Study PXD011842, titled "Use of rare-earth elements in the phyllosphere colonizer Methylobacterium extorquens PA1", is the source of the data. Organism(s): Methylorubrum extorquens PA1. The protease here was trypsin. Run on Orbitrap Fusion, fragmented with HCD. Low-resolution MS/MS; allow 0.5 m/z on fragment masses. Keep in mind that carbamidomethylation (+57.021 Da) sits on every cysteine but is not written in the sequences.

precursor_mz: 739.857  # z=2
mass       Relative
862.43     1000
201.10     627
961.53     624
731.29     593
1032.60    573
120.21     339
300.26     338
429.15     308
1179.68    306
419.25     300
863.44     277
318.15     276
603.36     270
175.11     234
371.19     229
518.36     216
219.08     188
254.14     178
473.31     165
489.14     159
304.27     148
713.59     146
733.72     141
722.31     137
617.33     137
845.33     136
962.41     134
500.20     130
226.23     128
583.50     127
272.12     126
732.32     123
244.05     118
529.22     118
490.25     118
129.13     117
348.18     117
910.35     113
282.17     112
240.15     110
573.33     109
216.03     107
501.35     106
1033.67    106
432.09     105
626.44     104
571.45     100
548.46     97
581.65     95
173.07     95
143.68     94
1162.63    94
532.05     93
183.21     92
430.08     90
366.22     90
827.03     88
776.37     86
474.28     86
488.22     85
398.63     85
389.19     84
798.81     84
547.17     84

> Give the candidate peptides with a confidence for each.
EAVFAVMQNNAER 99%

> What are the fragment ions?
862.43 = y7; 201.10 = b2; 961.53 = y8; 1032.60 = y9; 120.21 = imm. F; 300.26 = b3; 1179.68 = y10; 419.25 = a4; 863.44 = y7 13C; 603.36 = y5; 175.11 = y1; 518.36 = b5; 304.27 = y2; 617.33 = b6; 962.41 = y8 13C; 282.17 = b3-H2O; 1033.67 = y9 13C; 173.07 = a2; 1162.63 = y10-NH3; 183.21 = b2-H2O; 366.22 = y6²⁺